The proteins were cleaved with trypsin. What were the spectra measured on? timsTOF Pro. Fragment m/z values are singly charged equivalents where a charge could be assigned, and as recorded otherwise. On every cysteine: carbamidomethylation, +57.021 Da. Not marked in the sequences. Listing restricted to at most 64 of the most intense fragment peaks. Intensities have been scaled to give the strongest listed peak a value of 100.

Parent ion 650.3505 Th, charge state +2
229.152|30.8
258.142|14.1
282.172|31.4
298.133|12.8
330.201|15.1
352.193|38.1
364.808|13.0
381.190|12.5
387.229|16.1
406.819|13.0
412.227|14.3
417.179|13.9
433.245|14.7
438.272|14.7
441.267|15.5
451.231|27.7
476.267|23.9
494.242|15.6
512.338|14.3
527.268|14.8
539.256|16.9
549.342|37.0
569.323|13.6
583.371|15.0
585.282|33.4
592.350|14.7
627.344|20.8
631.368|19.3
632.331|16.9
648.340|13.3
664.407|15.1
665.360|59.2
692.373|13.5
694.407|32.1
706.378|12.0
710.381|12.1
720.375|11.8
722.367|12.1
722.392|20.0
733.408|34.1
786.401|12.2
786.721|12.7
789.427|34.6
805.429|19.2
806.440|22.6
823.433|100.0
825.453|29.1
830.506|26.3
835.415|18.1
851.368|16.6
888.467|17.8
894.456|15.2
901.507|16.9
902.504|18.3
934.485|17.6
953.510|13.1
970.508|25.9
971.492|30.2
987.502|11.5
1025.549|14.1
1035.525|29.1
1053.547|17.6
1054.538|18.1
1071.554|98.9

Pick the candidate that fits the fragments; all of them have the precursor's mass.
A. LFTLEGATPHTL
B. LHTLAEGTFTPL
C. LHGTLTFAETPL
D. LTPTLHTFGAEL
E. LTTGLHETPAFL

The answer is B. b and y ions matched to peaks: 0 for A, 10 for B, 4 for C, 0 for D and 0 for E.

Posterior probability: 0.99
Identified fragments:
m/z 229.152: y2+
m/z 330.201: y3+
m/z 352.193: b3+
m/z 412.227: b8++
m/z 527.268: b10-H2O++
m/z 665.360: b6+
m/z 722.392: b7+
m/z 805.429: b8-H2O+
m/z 823.433: b8+
m/z 835.415: y8+
m/z 970.508: b9+
m/z 1053.547: b10-H2O+
m/z 1071.554: b10+